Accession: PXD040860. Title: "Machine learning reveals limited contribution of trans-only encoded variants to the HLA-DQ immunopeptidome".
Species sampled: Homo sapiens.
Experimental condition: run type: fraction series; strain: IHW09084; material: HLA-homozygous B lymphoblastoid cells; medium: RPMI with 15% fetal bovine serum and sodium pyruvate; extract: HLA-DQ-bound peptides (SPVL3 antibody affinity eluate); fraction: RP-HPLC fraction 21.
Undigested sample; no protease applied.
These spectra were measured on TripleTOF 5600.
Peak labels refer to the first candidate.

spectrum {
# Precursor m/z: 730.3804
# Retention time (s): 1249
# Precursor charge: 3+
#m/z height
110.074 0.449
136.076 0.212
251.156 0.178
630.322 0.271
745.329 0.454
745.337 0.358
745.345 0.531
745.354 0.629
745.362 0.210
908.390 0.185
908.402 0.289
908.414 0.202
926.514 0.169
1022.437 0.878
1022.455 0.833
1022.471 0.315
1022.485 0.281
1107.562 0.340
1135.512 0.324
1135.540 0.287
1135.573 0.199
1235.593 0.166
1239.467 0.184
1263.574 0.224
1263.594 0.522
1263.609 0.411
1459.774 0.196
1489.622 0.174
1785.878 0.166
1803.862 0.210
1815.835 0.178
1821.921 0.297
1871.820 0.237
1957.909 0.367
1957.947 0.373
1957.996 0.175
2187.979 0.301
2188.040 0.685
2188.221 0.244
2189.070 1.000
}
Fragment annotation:
630.322	b6
745.345	b7 +D
908.414	b8 +Y
1022.455	b9 +N
1135.540	b10 +I
1263.594	b11 +Q
1821.921	b16
1803.862	b16-H2O
110.074	imm. H
136.076	imm. Y
Candidates:
1. DGRTLSDYNIQKESTLHLV, probability 90%
Mods: none
Elemental formula: C94H153N27O33
Precursor mass error: +3.2 ppm
Backbone bonds with an ion: 7 of 18
Stretches of unproven order: D1-S6, K12-L16, H17-V19